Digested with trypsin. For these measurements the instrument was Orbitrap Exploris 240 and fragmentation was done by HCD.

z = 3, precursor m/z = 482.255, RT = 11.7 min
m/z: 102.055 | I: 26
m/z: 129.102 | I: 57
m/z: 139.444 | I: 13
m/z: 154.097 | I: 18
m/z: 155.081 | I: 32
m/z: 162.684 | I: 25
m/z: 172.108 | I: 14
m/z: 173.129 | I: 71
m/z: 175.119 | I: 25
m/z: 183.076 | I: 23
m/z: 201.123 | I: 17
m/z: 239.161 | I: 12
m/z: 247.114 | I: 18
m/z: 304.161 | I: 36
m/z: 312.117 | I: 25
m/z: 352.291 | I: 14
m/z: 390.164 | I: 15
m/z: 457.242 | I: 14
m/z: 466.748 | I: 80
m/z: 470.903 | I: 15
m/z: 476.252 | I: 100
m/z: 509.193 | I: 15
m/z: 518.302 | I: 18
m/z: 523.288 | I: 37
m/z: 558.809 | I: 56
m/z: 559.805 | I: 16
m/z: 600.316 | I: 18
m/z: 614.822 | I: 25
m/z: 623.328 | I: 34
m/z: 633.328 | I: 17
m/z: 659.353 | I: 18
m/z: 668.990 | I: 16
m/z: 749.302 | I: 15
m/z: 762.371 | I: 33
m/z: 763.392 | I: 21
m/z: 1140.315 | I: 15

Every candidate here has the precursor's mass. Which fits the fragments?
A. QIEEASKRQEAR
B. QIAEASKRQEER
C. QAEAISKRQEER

Choose C, QAEAISKRQEER.

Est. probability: 99%
Interpreted peaks:
m/z 102.055: imm E
m/z 172.108: a2
m/z 173.129: IS-CO internal
m/z 175.119: y1
m/z 183.076: b2-NH3
m/z 201.123: IS internal
m/z 304.161: y2
m/z 312.117: b3-NH3
m/z 466.748: y7++
m/z 476.252: precursor-H2O+++
m/z 523.288: y8++
m/z 558.809: y9++
m/z 614.822: y10-NH3++
m/z 623.328: y10++